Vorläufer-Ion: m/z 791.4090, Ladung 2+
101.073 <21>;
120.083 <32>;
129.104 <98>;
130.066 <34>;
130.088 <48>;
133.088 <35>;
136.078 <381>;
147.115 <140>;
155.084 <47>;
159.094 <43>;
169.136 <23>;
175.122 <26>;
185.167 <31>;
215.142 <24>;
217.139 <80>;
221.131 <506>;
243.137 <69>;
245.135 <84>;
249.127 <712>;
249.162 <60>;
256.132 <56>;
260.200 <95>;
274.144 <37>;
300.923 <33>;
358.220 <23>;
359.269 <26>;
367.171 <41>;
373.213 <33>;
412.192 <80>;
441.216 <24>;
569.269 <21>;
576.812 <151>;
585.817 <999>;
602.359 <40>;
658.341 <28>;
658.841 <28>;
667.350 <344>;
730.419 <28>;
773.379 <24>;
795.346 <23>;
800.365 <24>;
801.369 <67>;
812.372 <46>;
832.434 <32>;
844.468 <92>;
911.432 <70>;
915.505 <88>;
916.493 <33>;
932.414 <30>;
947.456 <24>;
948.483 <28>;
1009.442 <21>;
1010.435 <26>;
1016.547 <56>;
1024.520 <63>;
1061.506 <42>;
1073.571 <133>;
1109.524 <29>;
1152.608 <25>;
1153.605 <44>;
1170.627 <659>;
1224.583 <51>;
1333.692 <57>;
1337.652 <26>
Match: TFYPGTANQNEVLK
Certainty: 0.99
Chemical formula: C71H108N18O23; Calculated monoisotopic mass: 1580.7835 Da; Precursor error: +12.6 ppm; Intensity explained: 79%; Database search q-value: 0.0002; Protein: ABC transporter ATP-binding protein (RAK27_04430, A0AAW9JQN3); Organism: Carnobacterium maltaromaticum; Residues whose order the peaks leave open: T1-F2, N10-E11
Fragment assignments: 101.073 -> immonium Q | 120.083 -> immonium F | 129.104 -> y1-H2O | 130.088 -> y1-NH3 | 136.078 -> immonium Y | 147.115 -> y1 | 155.084 -> internal PG | 221.131 -> a2 | 249.127 -> b2 | 256.132 -> internal PGT | 260.200 -> y2 | 359.269 -> y3 | 412.192 -> b3 | 441.216 -> internal PGTAN | 576.812 -> y11-H2O 2+ | 585.817 -> y11 2+ | 602.359 -> y5 | 658.341 -> y12-H2O 2+ | 658.841 -> y12-NH3 2+ | 667.350 -> y12 2+ | 730.419 -> y6 | 844.468 -> y7 | 915.505 -> y8 | 1016.547 -> y9 | 1073.571 -> y10 | 1152.608 -> y11-H2O | 1153.605 -> y11-NH3 | 1170.627 -> y11 | 1333.692 -> y12
Probable second peptide in the scan: IMIYNDGNNGTLTR [z=2] - 175.122 -> y1 | 245.135 -> b2 | 358.220 -> b3 | 832.434 -> y8 | 1061.506 -> y10 | 1224.583 -> y11

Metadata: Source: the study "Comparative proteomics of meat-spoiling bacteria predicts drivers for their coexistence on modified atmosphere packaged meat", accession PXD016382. The proteins had been digested by trypsin. The instrument was Q Exactive HF-X, and the fragmentation method was HCD.